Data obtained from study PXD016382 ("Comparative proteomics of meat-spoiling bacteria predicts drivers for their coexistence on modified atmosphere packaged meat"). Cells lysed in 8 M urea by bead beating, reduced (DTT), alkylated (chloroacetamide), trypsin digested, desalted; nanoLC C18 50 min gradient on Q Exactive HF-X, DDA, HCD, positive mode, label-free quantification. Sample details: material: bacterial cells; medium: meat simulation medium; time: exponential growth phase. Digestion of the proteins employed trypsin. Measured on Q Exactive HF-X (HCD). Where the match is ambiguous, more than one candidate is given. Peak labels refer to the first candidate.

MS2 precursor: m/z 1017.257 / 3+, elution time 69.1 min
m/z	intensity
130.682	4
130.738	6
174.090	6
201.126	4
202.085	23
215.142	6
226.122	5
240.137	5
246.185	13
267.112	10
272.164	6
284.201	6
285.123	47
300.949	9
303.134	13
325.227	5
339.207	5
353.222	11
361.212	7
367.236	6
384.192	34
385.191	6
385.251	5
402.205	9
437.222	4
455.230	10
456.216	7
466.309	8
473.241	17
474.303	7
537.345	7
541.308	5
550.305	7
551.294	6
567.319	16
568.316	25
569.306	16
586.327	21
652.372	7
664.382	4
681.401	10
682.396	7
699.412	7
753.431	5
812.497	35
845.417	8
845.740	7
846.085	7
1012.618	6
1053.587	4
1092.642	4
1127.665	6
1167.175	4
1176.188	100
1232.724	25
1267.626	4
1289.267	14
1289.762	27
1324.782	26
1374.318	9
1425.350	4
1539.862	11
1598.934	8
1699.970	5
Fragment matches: y2 +VK (246.185); y3 +D (361.212); y4 +L (474.303); y7 +PQI (812.497); y9 +TV (1012.618); y14 (1598.934); y15 +T (1699.970); y22^2+ (1176.188); y23^2+ +I (1232.724); y24^2+ +L (1289.267); y25^2+ +A (1324.782); y26^2+ +V (1374.318); b2 +NS (202.085); b3 +T (303.134); b4 +V (402.205); b5 +A (473.241); b6 +L (586.327); b7 +I (699.412); y22-18^2+ (1167.175); b3-18 (285.123); b4-18 (384.192); b5-18 (455.230); b5-17 (456.216); b6-18 (568.316); b6-17 (569.306); b7-18 (681.401); a2 (174.090); int. TV (201.126); int. PQ (226.122); int. PAA (240.137); int. TVA (272.164); int. VAL (284.201); int. PVK (325.227); int. PQI (339.207); int. IPAA (353.222); int. TVAL (385.251); int. PAAIL (466.309); int. PAAILA (537.345); int. PQILD (567.319); y24^2+ 13C (1289.762)
Leading candidate: NSTVALIPAAILADTPVKFDTVPQILDVK
Chance of being right: 0.90
Chemical formula: C140H233N33O42; Calculated monoisotopic mass: 3048.7111 Da; Matched intensity: 81%; Bond coverage: 13 of 28; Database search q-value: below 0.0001; Residues the ladder does not order: N1-S2, P8-D14, P16-D20, T21-V22, P23-I25, V28-K29